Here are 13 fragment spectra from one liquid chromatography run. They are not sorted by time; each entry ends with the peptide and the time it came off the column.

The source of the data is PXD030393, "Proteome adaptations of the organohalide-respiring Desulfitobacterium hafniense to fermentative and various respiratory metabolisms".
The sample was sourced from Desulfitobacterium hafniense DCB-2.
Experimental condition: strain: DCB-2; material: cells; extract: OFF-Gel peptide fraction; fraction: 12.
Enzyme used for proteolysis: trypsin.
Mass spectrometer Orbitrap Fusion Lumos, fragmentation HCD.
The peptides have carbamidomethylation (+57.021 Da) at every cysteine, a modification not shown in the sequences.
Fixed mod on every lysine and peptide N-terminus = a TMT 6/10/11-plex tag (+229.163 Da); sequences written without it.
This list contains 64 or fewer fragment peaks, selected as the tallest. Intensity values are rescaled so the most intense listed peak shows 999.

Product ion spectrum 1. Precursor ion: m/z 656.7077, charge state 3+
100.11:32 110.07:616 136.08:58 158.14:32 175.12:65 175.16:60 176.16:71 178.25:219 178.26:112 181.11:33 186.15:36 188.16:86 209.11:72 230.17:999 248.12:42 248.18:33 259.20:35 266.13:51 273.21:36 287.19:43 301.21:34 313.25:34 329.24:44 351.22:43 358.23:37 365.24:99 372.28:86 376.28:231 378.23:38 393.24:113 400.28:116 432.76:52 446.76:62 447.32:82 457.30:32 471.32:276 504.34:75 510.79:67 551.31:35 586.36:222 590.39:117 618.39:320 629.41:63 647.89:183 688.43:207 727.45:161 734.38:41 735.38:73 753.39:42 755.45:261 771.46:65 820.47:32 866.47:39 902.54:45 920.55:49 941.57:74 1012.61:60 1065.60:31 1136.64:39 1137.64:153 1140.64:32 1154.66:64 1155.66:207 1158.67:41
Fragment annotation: {"376.28": "y_1", "504.34": "y_2", "688.43": "y_4", "287.19": "b_1", "400.28": "b_2", "471.32": "b_3", "618.39": "b_4", "755.45": "b_5", "378.23": "b_5^2+", "446.76": "b_6^2+", "510.79": "b_8^2+", "771.46": "y_5-64", "941.57": "y_7-64", "1012.61": "y_8-64", "259.20": "a_1", "372.28": "a_2", "590.39": "a_4", "727.45": "a_5", "266.13": "internal-HAG", "110.07": "immonium H", "230.17": "cleaved tag"}
Peptide matches:
- GIAFHHAGLM(+15.99)PSQK [99%]
Recorded at 63.2 min

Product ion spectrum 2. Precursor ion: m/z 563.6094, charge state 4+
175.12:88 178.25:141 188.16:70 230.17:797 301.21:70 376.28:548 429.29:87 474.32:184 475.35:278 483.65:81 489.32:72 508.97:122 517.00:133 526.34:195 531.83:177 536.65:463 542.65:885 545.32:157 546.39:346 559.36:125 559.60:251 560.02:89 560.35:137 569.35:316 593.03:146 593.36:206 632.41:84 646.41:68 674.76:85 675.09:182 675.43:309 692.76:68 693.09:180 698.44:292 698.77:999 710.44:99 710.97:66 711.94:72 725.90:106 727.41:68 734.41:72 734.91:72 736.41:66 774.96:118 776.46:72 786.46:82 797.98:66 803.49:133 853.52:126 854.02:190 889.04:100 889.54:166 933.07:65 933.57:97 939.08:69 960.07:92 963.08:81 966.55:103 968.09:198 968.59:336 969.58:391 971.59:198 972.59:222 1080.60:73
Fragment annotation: {"376.28": "y_1", "475.35": "y_2", "546.39": "y_3", "675.43": "y_4", "803.49": "y_5", "966.55": "y_6", "1080.60": "y_7", "301.21": "b_1", "429.29": "b_6^3+", "483.65": "b_7^3+", "526.34": "b_8^3+", "853.52": "b_9^2+", "569.35": "b_9^3+", "889.04": "b_10^2+", "593.03": "b_10^3+", "786.46": "y_5-17", "559.36": "parent-17^4+", "230.17": "cleaved tag", "559.60": "parent-17^4+ M+1", "593.36": "b_10^3+ M+1", "854.02": "b_9^2+ M+1", "889.54": "b_10^2+ M+1"}
Peptide matches:
- AKVGKNYQEAVK [99%]
Recorded at 61.4 min

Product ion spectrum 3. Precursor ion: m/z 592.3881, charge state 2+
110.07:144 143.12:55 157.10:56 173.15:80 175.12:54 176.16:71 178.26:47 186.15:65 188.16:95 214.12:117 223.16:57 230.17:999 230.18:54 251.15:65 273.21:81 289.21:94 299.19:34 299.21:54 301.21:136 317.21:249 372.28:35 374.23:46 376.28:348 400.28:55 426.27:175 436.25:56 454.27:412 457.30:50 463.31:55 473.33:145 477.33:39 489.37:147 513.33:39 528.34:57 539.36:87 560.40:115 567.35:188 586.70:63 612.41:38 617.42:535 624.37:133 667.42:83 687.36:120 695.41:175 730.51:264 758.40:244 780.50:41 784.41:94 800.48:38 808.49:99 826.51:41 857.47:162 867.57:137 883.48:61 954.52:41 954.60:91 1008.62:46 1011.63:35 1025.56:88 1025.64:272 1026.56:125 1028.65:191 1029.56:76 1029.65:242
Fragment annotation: {"376.28": "y_1", "489.37": "y_2", "560.40": "y_3", "617.42": "y_4", "730.51": "y_5", "867.57": "y_6", "317.21": "b_1", "454.27": "b_2", "567.35": "b_3", "624.37": "b_4", "695.41": "b_5", "808.49": "b_6", "436.25": "b_2-18", "289.21": "a_1", "426.27": "a_2", "539.36": "a_3", "667.42": "a_5", "780.50": "a_6", "223.16": "internal-HL-28", "251.15": "internal-HL", "110.07": "immonium H", "230.17": "cleaved tag"}
Peptide matches:
- SHLGALK [99%]
Recorded at 60.0 min

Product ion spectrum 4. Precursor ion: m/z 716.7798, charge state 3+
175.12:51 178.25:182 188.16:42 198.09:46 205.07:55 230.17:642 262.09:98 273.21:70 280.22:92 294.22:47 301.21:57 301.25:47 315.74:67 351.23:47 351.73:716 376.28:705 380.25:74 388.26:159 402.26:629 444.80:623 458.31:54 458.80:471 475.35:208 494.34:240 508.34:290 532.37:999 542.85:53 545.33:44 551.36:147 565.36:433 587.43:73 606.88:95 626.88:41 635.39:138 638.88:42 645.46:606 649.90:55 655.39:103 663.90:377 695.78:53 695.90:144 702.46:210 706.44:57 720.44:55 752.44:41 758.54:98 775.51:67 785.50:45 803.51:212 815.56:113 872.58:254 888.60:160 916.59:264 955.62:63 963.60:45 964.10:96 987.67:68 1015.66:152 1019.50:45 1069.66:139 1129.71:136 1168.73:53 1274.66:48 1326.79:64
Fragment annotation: {"376.28": "y_1", "475.35": "y_2", "532.37": "y_3", "645.46": "y_4", "758.54": "y_5", "815.56": "y_6", "872.58": "y_7", "587.43": "b_1", "294.22": "b_1^2+", "702.46": "b_2", "351.73": "b_2^2+", "803.51": "b_3", "402.26": "b_3^2+", "916.59": "b_4", "458.80": "b_4^2+", "1015.66": "b_5", "508.34": "b_5^2+", "1129.71": "b_6", "565.36": "b_6^2+", "638.88": "b_7^2+", "695.90": "b_9^2+", "752.44": "b_10^2+", "955.62": "y_8-64", "1069.66": "y_9-64", "1168.73": "y_10-64", "785.50": "b_3-18", "1326.79": "b_9-64", "775.51": "a_3", "888.60": "a_4", "987.67": "a_5", "205.07": "internal-M(+15.99)G", "262.09": "internal-NM(+15.99)", "230.17": "cleaved tag"}
Peptide matches:
- KDTIVNM(+15.99)GGLLGVK [99%]
Recorded at 87.6 min

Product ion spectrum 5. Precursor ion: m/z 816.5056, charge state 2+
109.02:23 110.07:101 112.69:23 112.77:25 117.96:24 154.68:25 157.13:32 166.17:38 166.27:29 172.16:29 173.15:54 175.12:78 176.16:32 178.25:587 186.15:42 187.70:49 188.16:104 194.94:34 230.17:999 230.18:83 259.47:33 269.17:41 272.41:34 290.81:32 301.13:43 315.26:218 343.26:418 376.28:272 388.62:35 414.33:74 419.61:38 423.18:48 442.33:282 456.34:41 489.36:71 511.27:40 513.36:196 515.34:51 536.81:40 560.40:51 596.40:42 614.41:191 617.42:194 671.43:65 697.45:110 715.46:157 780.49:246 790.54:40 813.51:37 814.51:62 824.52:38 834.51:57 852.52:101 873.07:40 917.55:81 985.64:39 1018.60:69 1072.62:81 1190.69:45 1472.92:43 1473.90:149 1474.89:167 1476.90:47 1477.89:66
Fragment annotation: {"376.28": "y_1", "489.36": "y_2", "560.40": "y_3", "617.42": "y_4", "780.49": "y_5", "917.55": "y_6", "1018.60": "y_7", "1190.69": "y_9", "343.26": "b_1", "442.33": "b_2", "513.36": "b_3", "614.41": "b_4", "715.46": "b_5", "852.52": "b_6", "1072.62": "b_8", "536.81": "b_8^2+", "596.40": "b_4-18", "697.45": "b_5-18", "834.51": "b_6-18", "315.26": "a_1", "414.33": "a_2", "824.52": "a_6", "301.13": "internal-HY", "110.07": "immonium H", "230.17": "cleaved tag"}
Peptide matches:
- IVATTHYGALK [99%]
Recorded at 73.6 min

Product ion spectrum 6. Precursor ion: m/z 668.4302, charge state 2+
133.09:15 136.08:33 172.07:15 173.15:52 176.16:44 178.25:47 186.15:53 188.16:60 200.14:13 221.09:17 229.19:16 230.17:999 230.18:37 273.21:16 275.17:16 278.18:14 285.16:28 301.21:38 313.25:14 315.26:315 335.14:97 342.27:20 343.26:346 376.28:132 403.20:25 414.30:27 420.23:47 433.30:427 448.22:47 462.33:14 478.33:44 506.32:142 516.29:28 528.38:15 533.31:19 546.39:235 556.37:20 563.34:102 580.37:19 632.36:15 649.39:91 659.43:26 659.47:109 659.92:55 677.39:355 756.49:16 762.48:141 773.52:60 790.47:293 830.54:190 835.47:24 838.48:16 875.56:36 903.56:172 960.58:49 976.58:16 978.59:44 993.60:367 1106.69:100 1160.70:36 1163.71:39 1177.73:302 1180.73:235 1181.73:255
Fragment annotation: {"376.28": "y_1", "433.30": "y_2", "546.39": "y_3", "659.47": "y_4", "773.52": "y_5", "830.54": "y_6", "993.60": "y_7", "343.26": "b_1", "506.32": "b_2", "563.34": "b_3", "677.39": "b_4", "790.47": "b_5", "903.56": "b_6", "960.58": "b_7", "756.49": "y_5-17", "976.58": "y_7-17", "315.26": "a_1", "478.33": "a_2", "649.39": "a_4", "762.48": "a_5", "875.56": "a_6", "659.43": "parent-18^2+", "659.92": "parent-17^2+", "172.07": "internal-GN", "221.09": "internal-YG", "285.16": "internal-GNL", "335.14": "internal-YGN", "448.22": "internal-YGNL", "136.08": "immonium Y", "230.17": "cleaved tag"}
Peptide matches:
- IYGNLIGK [99%]
Recorded at 90.7 min

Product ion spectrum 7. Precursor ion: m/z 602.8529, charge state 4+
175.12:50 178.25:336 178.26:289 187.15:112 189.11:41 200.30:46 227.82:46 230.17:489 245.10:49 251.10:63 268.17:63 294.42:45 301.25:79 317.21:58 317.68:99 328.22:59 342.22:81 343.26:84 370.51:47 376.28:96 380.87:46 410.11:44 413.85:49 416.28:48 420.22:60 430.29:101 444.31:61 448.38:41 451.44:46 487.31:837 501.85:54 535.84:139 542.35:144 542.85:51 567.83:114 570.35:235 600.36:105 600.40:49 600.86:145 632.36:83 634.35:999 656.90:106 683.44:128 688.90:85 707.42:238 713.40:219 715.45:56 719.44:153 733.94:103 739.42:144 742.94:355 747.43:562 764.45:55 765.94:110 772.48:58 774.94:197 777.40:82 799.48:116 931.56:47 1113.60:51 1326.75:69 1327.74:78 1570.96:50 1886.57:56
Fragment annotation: {"175.12": "y_1", "420.22": "y_4", "777.40": "y_7", "567.83": "y_8^2+", "632.36": "y_9^2+", "688.90": "y_10^2+", "739.42": "y_11^2+", "774.94": "y_12^2+", "317.21": "b_1", "430.29": "b_2", "487.31": "b_3", "634.35": "b_4", "747.43": "b_5", "931.56": "b_7", "713.40": "y_7-64", "535.84": "y_8-64^2+", "600.36": "y_9-64^2+", "656.90": "y_10-64^2+", "707.42": "y_11-64^2+", "742.94": "y_12-64^2+", "765.94": "y_12-18^2+", "570.35": "b_4-64", "683.44": "b_5-64", "719.44": "a_5", "245.10": "internal-PM(+15.99)", "600.40": "internal-IEK", "230.17": "cleaved tag", "600.86": "y_9-64^2+ M+1"}
Peptide matches:
- SLGM(+15.99)ILATIEKPM(+15.99)LGTSR [99%]
Recorded at 111.6 min

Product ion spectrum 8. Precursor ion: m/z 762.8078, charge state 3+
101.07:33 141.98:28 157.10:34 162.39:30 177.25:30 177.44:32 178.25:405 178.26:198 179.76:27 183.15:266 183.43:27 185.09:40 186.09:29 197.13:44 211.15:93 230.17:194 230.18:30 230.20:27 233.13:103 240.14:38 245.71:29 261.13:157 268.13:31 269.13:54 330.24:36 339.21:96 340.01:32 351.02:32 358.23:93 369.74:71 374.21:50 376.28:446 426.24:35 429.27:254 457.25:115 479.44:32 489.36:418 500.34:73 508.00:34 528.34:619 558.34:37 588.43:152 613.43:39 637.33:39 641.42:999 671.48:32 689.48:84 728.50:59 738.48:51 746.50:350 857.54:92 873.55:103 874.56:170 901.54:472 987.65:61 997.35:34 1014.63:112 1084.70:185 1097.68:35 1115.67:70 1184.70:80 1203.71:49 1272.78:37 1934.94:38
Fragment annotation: {"376.28": "y_1", "489.36": "y_2", "588.43": "y_3", "689.48": "y_4", "746.50": "y_5", "874.56": "y_6", "987.65": "y_7", "1084.70": "y_8", "1272.78": "y_10", "358.23": "b_1", "429.27": "b_2", "528.34": "b_3", "641.42": "b_4", "738.48": "b_5", "901.54": "b_6", "1014.63": "b_7", "1115.67": "b_8", "671.48": "y_4-18", "728.50": "y_5-18", "857.54": "y_6-17", "1184.70": "b_9-18", "330.24": "a_1", "500.34": "a_3", "613.43": "a_4", "873.55": "a_6", "157.10": "internal-SP-28", "183.15": "internal-LP-28", "185.09": "internal-SP", "186.09": "internal-QG", "211.15": "internal-LP", "233.13": "internal-PY-28", "261.13": "internal-PY", "339.21": "internal-PIQ", "374.21": "internal-LPY", "426.24": "internal-SPIQ", "101.07": "immonium Q", "230.17": "cleaved tag"}
Peptide matches:
- QAVLPYITSPIQGTVIK [99%]
Recorded at 112.1 min

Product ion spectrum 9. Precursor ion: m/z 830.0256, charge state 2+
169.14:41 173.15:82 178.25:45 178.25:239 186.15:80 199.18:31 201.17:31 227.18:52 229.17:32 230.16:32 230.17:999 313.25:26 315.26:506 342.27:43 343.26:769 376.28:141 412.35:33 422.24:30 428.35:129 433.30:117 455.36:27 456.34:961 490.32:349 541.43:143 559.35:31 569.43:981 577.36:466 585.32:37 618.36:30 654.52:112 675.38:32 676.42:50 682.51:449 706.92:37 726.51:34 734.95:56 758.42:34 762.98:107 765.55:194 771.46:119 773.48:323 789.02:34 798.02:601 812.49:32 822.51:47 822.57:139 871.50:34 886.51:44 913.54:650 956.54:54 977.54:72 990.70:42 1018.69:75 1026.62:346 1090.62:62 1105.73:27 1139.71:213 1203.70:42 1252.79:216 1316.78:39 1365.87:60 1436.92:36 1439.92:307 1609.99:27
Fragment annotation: {"376.28": "y_1", "433.30": "y_2", "490.32": "y_3", "577.36": "y_4", "676.42": "y_5", "773.48": "y_6", "977.54": "y_8", "1090.62": "y_9", "1203.70": "y_10", "1316.78": "y_11", "343.26": "b_1", "456.34": "b_2", "569.43": "b_3", "682.51": "b_4", "559.35": "y_4-18", "812.49": "y_7-18", "913.54": "y_8-64", "1026.62": "y_9-64", "1139.71": "y_10-64", "1252.79": "y_11-64", "765.55": "b_5-64", "822.57": "b_6-64", "1018.69": "b_8-64", "1105.73": "b_9-64", "315.26": "a_1", "428.35": "a_2", "541.43": "a_3", "654.52": "a_4", "798.02": "parent-64^2+", "199.18": "internal-LL-28", "227.18": "internal-LL", "230.17": "cleaved tag"}
Peptide matches:
- ILLLM(+15.99)GPVSGGK [99%]
Recorded at 104.9 min

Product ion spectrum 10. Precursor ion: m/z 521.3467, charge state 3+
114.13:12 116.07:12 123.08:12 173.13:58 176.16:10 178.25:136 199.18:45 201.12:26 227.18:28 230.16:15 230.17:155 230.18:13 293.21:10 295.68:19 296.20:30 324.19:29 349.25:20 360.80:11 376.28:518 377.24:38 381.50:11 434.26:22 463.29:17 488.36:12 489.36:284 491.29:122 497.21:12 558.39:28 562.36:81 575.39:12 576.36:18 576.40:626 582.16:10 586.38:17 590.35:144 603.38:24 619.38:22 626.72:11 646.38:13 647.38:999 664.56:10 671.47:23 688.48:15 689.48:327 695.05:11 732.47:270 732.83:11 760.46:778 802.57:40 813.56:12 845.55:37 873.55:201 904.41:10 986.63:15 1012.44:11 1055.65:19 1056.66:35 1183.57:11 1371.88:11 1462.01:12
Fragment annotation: {"376.28": "y_1", "489.36": "y_2", "576.40": "y_3", "689.48": "y_4", "802.57": "y_5", "377.24": "b_1", "434.26": "b_2", "491.29": "b_3", "590.35": "b_4", "647.38": "b_5", "760.46": "b_6", "873.55": "b_7", "986.63": "b_8", "558.39": "y_3-18", "671.47": "y_4-18", "1055.65": "b_9-18", "349.25": "a_1", "463.29": "a_3", "562.36": "a_4", "619.38": "a_5", "732.47": "a_6", "845.55": "a_7", "173.13": "internal-LS-28", "199.18": "internal-II-28", "201.12": "internal-LS", "227.18": "internal-II", "230.17": "cleaved tag"}
Peptide matches:
- FGGVGIILSLK [99%]
Recorded at 120.9 min

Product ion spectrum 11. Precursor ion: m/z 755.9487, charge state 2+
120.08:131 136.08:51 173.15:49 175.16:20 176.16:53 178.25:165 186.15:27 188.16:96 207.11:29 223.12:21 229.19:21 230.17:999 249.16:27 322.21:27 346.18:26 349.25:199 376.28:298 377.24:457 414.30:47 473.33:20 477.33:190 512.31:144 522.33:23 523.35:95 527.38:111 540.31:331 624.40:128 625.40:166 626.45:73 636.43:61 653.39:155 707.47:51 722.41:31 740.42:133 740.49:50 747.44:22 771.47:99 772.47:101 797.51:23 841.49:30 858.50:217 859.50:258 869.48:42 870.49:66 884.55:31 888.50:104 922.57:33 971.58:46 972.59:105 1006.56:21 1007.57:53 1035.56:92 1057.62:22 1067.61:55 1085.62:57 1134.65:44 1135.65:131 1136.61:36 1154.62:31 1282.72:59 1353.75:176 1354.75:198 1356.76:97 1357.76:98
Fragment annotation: {"376.28": "y_1", "477.33": "y_2", "624.40": "y_3", "771.47": "y_4", "858.50": "y_5", "971.58": "y_6", "1134.65": "y_7", "377.24": "b_1", "540.31": "b_2", "653.39": "b_3", "740.42": "b_4", "722.41": "b_4-18", "869.48": "b_5-18", "349.25": "a_1", "512.31": "a_2", "625.40": "a_3", "120.08": "immonium F", "136.08": "immonium Y", "230.17": "cleaved tag"}
Peptide matches:
- FYISFFTK [99%]
Likely co-fragmented peptide: IAIVNGSGGSFISQALFK (3+), giving b_2 414.30, y_2 523.35, b_3 527.38, b_4 626.45, y_3 636.43, y_4 707.47, b_5 740.49, b_6 797.51, b_7 884.55, y_6 922.57, b_10 1085.62
Recorded at 119.5 min

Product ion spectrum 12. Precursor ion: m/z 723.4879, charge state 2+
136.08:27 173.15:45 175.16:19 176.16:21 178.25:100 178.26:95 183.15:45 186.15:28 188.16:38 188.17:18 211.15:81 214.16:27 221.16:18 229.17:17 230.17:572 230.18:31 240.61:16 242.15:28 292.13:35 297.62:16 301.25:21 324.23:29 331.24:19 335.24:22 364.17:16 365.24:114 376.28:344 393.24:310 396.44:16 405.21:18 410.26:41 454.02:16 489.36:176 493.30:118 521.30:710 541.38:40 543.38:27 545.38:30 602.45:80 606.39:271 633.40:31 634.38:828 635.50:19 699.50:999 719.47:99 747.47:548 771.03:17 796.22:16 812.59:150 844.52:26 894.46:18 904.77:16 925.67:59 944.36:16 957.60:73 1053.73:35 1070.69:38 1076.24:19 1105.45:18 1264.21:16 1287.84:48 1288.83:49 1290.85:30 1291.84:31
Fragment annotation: {"376.28": "y_1", "489.36": "y_2", "602.45": "y_3", "699.50": "y_4", "812.59": "y_5", "925.67": "y_6", "1053.73": "y_7", "393.24": "b_1", "521.30": "b_2", "634.38": "b_3", "747.47": "b_4", "844.52": "b_5", "957.60": "b_6", "1070.69": "b_7", "365.24": "a_1", "493.30": "a_2", "606.39": "a_3", "719.47": "a_4", "183.15": "internal-IP-28", "211.15": "internal-IP", "214.16": "internal-QL-28", "242.15": "internal-QL", "324.23": "internal-LIP", "136.08": "immonium Y", "230.17": "cleaved tag"}
Peptide matches:
- YQLIPLIK [99%]
Recorded at 110.5 min

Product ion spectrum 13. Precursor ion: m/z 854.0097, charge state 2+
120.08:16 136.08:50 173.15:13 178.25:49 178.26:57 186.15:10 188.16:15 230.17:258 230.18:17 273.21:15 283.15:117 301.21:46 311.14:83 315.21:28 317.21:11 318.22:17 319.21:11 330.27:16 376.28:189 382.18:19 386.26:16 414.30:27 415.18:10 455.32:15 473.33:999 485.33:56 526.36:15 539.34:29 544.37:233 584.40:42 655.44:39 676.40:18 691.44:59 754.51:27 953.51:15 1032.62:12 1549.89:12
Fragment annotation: {"376.28": "y_1", "539.34": "y_2", "676.40": "y_3", "953.51": "y_5", "301.21": "b_1", "414.30": "b_2", "485.33": "b_3", "584.40": "b_4", "655.44": "b_5", "754.51": "b_6", "273.21": "a_1", "415.18": "internal-YNH", "136.08": "immonium Y", "230.17": "cleaved tag"}
Peptide matches:
- ALAVAVYNHYK [99%]
Recorded at 82.4 min